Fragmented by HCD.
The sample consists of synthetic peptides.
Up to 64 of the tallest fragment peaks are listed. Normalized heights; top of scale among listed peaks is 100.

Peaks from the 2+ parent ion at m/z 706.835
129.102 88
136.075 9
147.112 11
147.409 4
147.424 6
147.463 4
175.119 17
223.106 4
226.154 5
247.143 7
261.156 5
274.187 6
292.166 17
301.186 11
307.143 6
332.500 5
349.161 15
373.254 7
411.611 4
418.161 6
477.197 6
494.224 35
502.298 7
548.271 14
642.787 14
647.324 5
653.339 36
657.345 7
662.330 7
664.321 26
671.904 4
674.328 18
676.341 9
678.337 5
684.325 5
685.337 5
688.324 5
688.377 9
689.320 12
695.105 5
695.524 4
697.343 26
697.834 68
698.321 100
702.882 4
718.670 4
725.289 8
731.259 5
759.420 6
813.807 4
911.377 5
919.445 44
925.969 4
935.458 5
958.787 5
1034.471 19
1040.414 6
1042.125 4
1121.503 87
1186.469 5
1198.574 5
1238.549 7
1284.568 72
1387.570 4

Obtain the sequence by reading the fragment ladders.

The precursor ion at m/z 706.835 carries charge 2+, so its neutral mass is 1411.655 Da.

y series, reading in from the C-terminus, initial value water plus a proton (19.018):
y1 175.119: +156.101 = R
y2 274.187: +99.068 = V
y3 373.254: +99.067 = V
y4 502.298: +129.044 = E
y5 688.377: +186.079 = W
y6 759.420: +71.043 = A
y7 919.445: +160.025 = C(+57.02)
y8 1034.471: +115.026 = D
y9 1121.503: +87.032 = S
y10 1284.568: +163.065 = Y
End of the y ladder to MH+: 128.09 = K

Take a proton (1.007) as the start and read the b series from the N-terminus:
b2 292.166: +291.159 = maybe K + Y; order not shown
b4 494.224: +202.058 = maybe A + M, or D + S; order not shown
b6 725.289: +231.065 = maybe A + C(+57.02); order not shown
b7 911.377: +186.088 = W
b8 1040.414: +129.037 = E
b10 1238.549: +198.135 = perhaps V + V
Whole peptide (MH+, less water) minus the last b ion: 156.10 = R

It matches KYSDC(cam)AWEVVR, which is 1411.655 Da by calculation.

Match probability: 99%
Annotation: p-NH3^2+ (698.32) | y9 (1121.50) | y10 (1284.57) | p-H2O^2+ (697.83) | y7 (919.45) | b4 (494.22) | y8 (1034.47) | b2 (292.17) | y1 (175.12) | y10^2+ (642.79) | imm Y (136.08) | y5 (688.38) | b6 (725.29) | b10 (1238.55) | y4 (502.30) | y3 (373.25) | y6 (759.42) | b8 (1040.41) | y2 (274.19) | b4-NH3 (477.20) | b7 (911.38)